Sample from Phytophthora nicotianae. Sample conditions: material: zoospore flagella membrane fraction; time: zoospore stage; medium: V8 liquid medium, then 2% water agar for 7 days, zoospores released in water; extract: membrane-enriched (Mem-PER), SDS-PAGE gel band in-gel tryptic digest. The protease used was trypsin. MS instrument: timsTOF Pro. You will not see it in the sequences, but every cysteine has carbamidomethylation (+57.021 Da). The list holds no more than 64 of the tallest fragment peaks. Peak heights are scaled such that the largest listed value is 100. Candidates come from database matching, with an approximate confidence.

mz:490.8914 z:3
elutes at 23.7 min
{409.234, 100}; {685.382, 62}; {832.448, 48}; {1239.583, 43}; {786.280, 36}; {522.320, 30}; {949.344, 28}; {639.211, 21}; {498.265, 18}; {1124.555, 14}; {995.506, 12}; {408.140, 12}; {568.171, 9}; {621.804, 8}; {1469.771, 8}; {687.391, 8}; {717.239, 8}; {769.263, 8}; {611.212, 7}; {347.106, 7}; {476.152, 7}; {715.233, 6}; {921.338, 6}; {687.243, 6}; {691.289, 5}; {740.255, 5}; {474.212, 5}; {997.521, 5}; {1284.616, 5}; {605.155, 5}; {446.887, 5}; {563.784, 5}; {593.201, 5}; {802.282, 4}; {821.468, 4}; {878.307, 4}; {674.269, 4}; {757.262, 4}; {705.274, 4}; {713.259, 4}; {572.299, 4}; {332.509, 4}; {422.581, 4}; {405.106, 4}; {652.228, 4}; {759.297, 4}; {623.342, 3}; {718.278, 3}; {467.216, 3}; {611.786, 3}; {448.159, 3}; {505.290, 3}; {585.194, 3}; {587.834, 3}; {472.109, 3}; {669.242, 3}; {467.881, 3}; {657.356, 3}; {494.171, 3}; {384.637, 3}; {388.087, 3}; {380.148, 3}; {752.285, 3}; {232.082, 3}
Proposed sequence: ACDEYFYIPHR
Assignment confidence: 99%
Other candidates: none in contention
Monoisotopic mass: 1469.6398 Da | Precursor mass error: +8.5 ppm | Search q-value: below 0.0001 | Measured neutral mass: 1469.652 Da
Labelled peaks:
| m/z | ion |
|---|---|
| 347.106 | b3 |
| 408.140 | int(DEY) |
| 409.234 | y3 |
| 476.152 | b4 |
| 498.265 | y7^2+ |
| 505.290 | y4-NH3 |
| 522.320 | y4 |
| 568.171 | int(CDEY) |
| 611.212 | a5 |
| 611.786 | y9-NH3^2+ |
| 639.211 | b5 |
| 685.382 | y5 |
| 786.280 | b6 |
| 832.448 | y6 |
| 949.344 | b7 |
| 995.506 | y7 |
| 1124.555 | y8 |
| 1239.583 | y9 |